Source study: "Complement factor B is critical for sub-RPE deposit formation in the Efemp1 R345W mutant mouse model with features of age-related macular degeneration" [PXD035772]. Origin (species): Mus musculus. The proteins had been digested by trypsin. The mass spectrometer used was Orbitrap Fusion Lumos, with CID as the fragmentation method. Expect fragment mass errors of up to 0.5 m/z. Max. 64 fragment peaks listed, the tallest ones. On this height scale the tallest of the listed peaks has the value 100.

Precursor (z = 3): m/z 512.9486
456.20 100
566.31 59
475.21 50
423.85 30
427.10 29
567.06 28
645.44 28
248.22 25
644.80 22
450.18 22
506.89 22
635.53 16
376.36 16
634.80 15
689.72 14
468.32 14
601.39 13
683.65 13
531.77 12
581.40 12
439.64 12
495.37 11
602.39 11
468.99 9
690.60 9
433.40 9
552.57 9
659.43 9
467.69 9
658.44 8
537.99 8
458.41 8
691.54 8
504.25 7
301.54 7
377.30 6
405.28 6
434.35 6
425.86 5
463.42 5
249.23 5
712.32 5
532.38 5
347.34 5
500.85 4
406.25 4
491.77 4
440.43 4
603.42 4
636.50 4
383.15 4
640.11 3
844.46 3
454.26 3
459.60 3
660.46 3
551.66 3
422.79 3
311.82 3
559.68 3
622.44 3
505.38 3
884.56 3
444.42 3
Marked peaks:
376.36 → y(1)
475.21 → y(2)
622.44 → y(3)
347.34 → y(4)++
468.32 → y(6)++
844.46 → b(5)
422.79 → b(5)++
531.77 → b(7)++
581.40 → b(8)++
456.20 → b(2)-NH3
458.41 → b(6)++ or y(2)-NH3
Peptide call: (+229.16)-NEELEAM(+15.99)VK(+229.16)
Match confidence: 99%
Chemical formula: C60[13C]8H115N13[15N]2O22S | Calculated mass: 1535.8271 Da | Intensity explained: 29% | Backbone bonds with an ion: 5 of 8 | Protein match: Myosin regulatory light chain 10 (Myl10, Q62082) | Organism: Mus musculus